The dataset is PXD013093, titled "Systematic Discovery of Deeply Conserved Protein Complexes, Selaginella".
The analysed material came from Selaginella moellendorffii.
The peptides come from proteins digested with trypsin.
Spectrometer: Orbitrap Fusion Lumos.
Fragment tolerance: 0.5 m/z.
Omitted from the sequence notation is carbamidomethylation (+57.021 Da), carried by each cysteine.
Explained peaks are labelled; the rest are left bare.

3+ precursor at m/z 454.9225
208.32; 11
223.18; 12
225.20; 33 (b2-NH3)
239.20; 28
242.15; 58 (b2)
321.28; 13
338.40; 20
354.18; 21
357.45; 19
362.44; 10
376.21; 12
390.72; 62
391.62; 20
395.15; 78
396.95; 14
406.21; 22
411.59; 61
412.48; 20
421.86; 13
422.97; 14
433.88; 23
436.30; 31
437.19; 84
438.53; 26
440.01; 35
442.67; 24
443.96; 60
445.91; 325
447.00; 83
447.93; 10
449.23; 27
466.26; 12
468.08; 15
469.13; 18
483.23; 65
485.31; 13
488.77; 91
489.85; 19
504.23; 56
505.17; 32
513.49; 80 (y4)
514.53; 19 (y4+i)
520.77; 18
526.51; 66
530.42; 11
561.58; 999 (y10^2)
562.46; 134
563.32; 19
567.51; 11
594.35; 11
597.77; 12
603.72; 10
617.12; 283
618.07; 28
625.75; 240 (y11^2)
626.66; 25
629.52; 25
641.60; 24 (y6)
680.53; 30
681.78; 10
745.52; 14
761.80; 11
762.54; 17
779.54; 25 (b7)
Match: LQDAFFGAPIRK (0.99)
Mods: none
Bond coverage: 5 of 11
Precursor neutral mass: 1361.746 Da